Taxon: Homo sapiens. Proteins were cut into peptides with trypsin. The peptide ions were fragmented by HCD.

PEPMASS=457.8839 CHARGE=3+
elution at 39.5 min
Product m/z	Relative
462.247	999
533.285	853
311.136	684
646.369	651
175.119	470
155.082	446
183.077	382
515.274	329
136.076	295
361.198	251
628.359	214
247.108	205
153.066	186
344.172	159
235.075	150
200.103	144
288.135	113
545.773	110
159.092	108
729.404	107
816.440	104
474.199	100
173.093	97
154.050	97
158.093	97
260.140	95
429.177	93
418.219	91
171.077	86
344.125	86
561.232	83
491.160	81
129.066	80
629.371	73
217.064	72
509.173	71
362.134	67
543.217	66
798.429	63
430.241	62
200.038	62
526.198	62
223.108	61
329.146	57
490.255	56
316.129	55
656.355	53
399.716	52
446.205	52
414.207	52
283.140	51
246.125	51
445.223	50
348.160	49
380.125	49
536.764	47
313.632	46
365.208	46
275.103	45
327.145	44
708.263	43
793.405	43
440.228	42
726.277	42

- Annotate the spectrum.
  175.119 y1; 361.198 y2; 462.247 y3; 533.285 y4; 646.369 y5; 793.405 y6; 329.146 b3; 726.277 b6; 158.093 y1-17; 344.172 y2-17; 445.223 y3-17; 515.274 y4-18; 628.359 y5-18; 729.404 y6-64; 816.440 y7-64; 183.077 b2-18; 311.136 b3-18; 474.199 b4-18; 561.232 b5-18; 708.263 b6-18; 173.093 a2; 200.103 internal AQ; 217.064 internal SM(+15.99)-18; 235.075 internal SM(+15.99); 260.140 internal TW-28; 288.135 internal TW; 348.160 internal SM(+15.99)L; 526.198 internal QYSM(+15.99); 136.076 immonium Y; 159.092 immonium W

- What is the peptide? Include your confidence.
  EAQYSM(+15.99)LATWR [99%]

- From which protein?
  Tumor necrosis factor receptor superfamily member 1A (TNFRSF1A, P19438), residues 398 to 408.

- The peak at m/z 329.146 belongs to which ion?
  m/z 329.146, ion b3, the first 3 residues (EAQ), charge 1+.

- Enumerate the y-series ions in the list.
  y1, y2, y3, y4, y5 and y6.